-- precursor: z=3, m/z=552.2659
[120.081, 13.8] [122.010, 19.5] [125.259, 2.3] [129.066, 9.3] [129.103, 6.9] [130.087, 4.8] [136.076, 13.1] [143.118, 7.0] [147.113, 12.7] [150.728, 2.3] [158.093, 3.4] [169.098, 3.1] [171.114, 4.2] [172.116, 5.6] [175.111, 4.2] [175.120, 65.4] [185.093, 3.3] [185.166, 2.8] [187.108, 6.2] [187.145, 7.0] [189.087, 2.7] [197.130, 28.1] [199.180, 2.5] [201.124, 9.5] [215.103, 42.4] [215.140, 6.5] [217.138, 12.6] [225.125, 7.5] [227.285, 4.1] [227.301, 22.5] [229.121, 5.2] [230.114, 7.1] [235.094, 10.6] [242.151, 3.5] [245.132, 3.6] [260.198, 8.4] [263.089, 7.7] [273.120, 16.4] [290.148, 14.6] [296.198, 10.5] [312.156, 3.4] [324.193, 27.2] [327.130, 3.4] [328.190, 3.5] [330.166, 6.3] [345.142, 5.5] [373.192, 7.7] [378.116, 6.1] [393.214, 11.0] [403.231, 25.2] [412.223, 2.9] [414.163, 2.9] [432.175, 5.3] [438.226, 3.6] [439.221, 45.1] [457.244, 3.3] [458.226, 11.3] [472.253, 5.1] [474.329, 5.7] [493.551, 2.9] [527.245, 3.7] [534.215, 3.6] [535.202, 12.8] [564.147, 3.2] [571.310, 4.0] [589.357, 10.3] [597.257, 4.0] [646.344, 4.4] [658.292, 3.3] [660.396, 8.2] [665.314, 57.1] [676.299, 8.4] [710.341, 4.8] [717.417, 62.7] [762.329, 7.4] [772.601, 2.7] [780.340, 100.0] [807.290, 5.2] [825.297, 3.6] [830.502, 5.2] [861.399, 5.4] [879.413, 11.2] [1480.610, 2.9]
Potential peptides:
  MLQTSDC(+45.99)LGADTLIK (prob. 0.99)
Mods: methylthio (MMTS) blocking on C7; Elemental formula: C68H119N17O24S3; Theoretical neutral mass: 1653.7776 Da; Precursor error: -1.0 ppm; Share of listed intensity explained: 19%; Cleavages seen: 11 of 14; Cleavage: one end was not made by the enzyme; Residues the ladder does not order: M1-L2, T4-D6
Peak identities: y1+ 147.113, y2+ 260.198, y3++ 187.145, y4+ 474.329, y5+ 589.357, y6+ 660.396, y7+ 717.417, y8+ 830.502, b2+ 245.132, b3+ 373.192, b6+ 676.299, b7+ 825.297, y1-H2O+ 129.103, y1-NH3+ 130.087, b6-H2O+ 658.292, b7-H2O+ 807.290, a2+ 217.138

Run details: Organism(s): Arabidopsis thaliana. The sample: strain: Col-0; material: seedlings, 7-day-old; extract: streptavidin pull-down of biotinylated proteins, on-bead trypsin digest. Enzyme: trypsin. Spectra were acquired by HCD fragmentation; the instrument was Orbitrap Exploris 480.